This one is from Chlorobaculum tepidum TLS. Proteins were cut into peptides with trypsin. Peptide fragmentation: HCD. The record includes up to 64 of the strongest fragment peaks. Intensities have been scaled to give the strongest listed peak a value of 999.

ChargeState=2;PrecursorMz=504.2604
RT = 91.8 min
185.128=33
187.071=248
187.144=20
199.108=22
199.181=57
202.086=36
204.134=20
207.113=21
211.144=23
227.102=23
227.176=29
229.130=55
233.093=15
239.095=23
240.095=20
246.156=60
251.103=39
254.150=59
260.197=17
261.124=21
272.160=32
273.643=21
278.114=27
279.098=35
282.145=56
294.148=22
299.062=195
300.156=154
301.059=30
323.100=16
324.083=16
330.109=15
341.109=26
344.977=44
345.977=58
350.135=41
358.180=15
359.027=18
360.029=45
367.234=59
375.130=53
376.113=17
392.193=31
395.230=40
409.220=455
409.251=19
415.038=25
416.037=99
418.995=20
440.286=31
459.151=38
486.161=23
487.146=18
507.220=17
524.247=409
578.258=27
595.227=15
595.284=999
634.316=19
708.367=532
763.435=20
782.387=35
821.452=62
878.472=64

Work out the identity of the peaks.
246.156: y2+ +AR; 409.220: y3+ +Y; 524.247: y4+ +D; 595.284: y5+ +A; 708.367: y6+ +L; 821.452: y7+ +L; 878.472: y8+ +G; 187.071: b2+ +EG; 300.156: b3+ +L; 229.130: y2-NH3+; 392.193: y3-NH3+; 507.220: y4-NH3+; 578.258: y5-NH3+; 282.145: b3-H2O+; 395.230: b4-H2O+; 272.160: a3+; 185.128: internal LA; 199.181: internal LL-CO; 227.176: internal LL; 251.103: internal DY-CO; 279.098: internal DY; 350.135: internal ADY

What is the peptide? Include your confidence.
EGLLADYAR (0.99)

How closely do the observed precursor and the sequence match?
Expected m/z 504.2615; deviation -2.1 ppm.

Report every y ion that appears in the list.
y2, y3, y4, y5, y6, y7 and y8.

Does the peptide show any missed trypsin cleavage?
It has none.